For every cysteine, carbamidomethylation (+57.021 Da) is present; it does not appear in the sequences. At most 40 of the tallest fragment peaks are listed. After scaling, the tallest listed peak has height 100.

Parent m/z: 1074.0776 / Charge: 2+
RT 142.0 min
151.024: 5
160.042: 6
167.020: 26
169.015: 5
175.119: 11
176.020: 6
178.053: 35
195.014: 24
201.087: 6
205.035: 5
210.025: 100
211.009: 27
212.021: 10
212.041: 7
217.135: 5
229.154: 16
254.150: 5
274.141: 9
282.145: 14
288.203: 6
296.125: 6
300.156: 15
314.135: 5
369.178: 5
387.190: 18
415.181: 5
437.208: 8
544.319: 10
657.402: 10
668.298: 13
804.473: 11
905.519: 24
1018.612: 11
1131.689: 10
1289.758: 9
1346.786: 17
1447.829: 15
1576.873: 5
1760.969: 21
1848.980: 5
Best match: (+42.01)-ASVSPSETGGTLITFLQQLR [90%]
Mods: acetylation on the N-terminus
Molecular formula: C94H155N25O32
Calculated monoisotopic mass: 2146.1270 Da
Precursor mass error: +6.4 ppm
Cleavages seen: 15 of 19
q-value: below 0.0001
From protein: Small nuclear ribonucleoprotein, putative (LtaPh_2210200, A0A640KHR4)
Residues: 2-21
Species: Leishmania tarentolae
Measured neutral mass: 2146.141 Da
Order not fixed by the main ion series: A1-S2, P5-S6, G10-T11
Peak assignments: {"175.119": "y1", "288.203": "y2", "544.319": "y4", "657.402": "y5", "804.473": "y6", "905.519": "y7", "1018.612": "y8", "1131.689": "y9", "1289.758": "y11", "1346.786": "y12", "1447.829": "y13", "1576.873": "y14", "1760.969": "y16", "201.087": "b2", "300.156": "b3", "387.190": "b4", "282.145": "b3-H2O", "369.178": "b4-H2O", "274.141": "internal-SVS", "296.125": "internal-PSE-H2O", "314.135": "internal-PSE", "415.181": "internal-PSET"}

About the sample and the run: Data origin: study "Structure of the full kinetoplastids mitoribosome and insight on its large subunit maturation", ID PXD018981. The study's record names Leishmania tarentolae and Trypanosoma cruzi cruzi. For digestion, trypsin was used. Tandem mass spectra were obtained on Q Exactive by means of HCD fragmentation.